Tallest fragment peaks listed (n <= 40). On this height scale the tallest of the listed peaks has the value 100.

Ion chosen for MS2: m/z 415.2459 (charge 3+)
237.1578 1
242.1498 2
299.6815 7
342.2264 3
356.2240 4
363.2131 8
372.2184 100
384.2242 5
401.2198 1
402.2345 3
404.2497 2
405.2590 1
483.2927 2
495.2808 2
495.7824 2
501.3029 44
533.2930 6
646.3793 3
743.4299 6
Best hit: KSVSVPLQ(deam)TGVK (confidence 90%)
Monoisotopic mass: 1242.7184 Da; Backbone bonds with an ion: 5 of 11; Neutral mass: 1242.716 Da
Ions assigned: 242.1498 is b5-H2O^2+, 299.6815 is b6^2+, 356.2240 is b7^2+, 363.2131 is y7-H2O^2+, 372.2184 is y7^2+, 384.2242 is b4-H2O, 402.2345 is b4, 404.2497 is y4, 483.2927 is b5-H2O, 501.3029 is b5, 533.2930 is y5, 646.3793 is y6, 743.4299 is y7

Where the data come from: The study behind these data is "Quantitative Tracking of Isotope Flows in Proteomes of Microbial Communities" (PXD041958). The study develops a proteomic stable isotope probing method that identifies and quantifies 15N incorporation into thousands of proteins from microbial community samples. It was validated with acid mine drainage biofilm standards of known 15N enrichment and then used to follow 15N flow from established into regrowing biofilms over time. These runs are repeat injections of one dynamic SIP sample at the first time point. Experimental condition: organism: acid mine drainage microbial community; material: biofilm; time: time point 0; setting: laboratory bioreactor, 40 °C, aerobic. Proteolysis was carried out with trypsin. Acquisition: CID on LTQ Orbitrap Velos.